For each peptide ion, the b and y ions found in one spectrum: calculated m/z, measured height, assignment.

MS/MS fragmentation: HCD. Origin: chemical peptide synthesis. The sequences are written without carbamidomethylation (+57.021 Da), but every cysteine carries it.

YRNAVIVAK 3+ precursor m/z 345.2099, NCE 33
147.113 72 y1
217.611 4 b3++
218.150 97 y2
253.130 4 b4++
317.218 40 y3
320.172 29 b2
430.302 38 y4
434.215 100 b3
505.252 94 b4
604.320 28 b5
717.404 2 b6

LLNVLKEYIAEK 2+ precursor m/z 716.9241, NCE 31
147.113 52 y1
227.175 47 b2
276.155 27 y2
341.218 97 b3
347.193 27 y3
440.287 45 b4
460.277 22 y4
546.819 16 y9++
603.840 55 y10++
623.340 26 y5
660.382 33 y11++
752.383 46 y6
880.477 74 y7
973.572 19 b8
993.562 100 y8
1092.630 25 y9
1206.673 62 y10

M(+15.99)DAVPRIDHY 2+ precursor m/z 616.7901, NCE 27
182.081 6 y1
263.070 34 b2
319.140 17 y2
334.107 46 b3
400.706 8 y6++
433.175 15 b4
434.167 5 y3
450.240 2 y7++
457.724 3 b8++
485.759 20 y8++
526.253 33 b9++
543.272 2 y9++
547.251 1 y4
686.329 2 b6
703.352 3 y5
799.413 3 b7
800.405 100 y6
899.473 22 y7
914.440 25 b8
970.510 21 y8
1051.499 5 b9
1085.537 8 y9

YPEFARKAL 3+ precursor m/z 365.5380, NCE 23
132.102 1 y1
353.224 2 y6++
417.745 7 y7++
466.272 100 y8++
558.372 3 y5
705.441 13 y6
834.483 6 y7

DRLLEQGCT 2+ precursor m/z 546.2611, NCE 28
120.066 40 y1
272.135 13 b2
280.096 39 y2
314.177 3 b5++
337.118 13 y3
378.206 16 b6++
385.219 12 b3
406.717 32 b7++
465.176 14 y4
486.732 6 b8++
498.303 72 b4
594.219 6 y5
627.346 78 b5
707.303 2 y6
755.405 80 b6
812.426 100 b7
820.387 2 y7
972.457 43 b8

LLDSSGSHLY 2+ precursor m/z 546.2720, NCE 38
182.081 41 y1
227.175 54 b2
295.165 13 y2
342.202 13 b3
432.224 60 y3
519.256 13 y4
576.278 16 y5
663.310 25 y6
750.342 41 y7
797.379 17 b8
865.369 100 y8
978.453 29 y9

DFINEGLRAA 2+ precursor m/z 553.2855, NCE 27
161.092 4 y2
263.103 60 b2
317.193 13 y3
365.696 3 y7++
376.187 12 b3
422.238 14 y8++
430.277 6 y4
473.243 4 b8++
487.299 41 y5
490.230 3 b4
495.772 1 y9++
616.341 27 y6
619.272 6 b5
730.384 100 y7
843.468 35 y8
945.479 5 b8

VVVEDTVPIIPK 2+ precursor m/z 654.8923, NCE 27
147.113 2 y1
199.144 100 b2
244.166 65 y2
298.213 23 b3
357.250 10 y3
427.255 8 b4
506.290 2 y9++
542.282 5 b5
555.824 17 y10++
567.386 65 y5
605.358 1 y11++
643.330 12 b6
666.455 12 y6
742.398 9 b7
767.503 19 y7
882.529 56 y8
952.535 1 b9
1011.572 65 y9
1065.619 1 b10
1110.641 78 y10
1209.709 2 y11

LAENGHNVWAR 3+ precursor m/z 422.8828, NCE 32
175.119 31 y1
185.128 25 b2
246.156 25 y2
391.706 42 y6++
420.217 18 y7++
432.235 54 y3
477.239 26 y8++
485.235 1 b5
531.304 40 y4
541.760 13 y9++
546.765 2 b10++
577.279 35 y10++
645.347 100 y5
736.337 1 b7
782.406 21 y6
839.427 29 y7
953.470 20 y8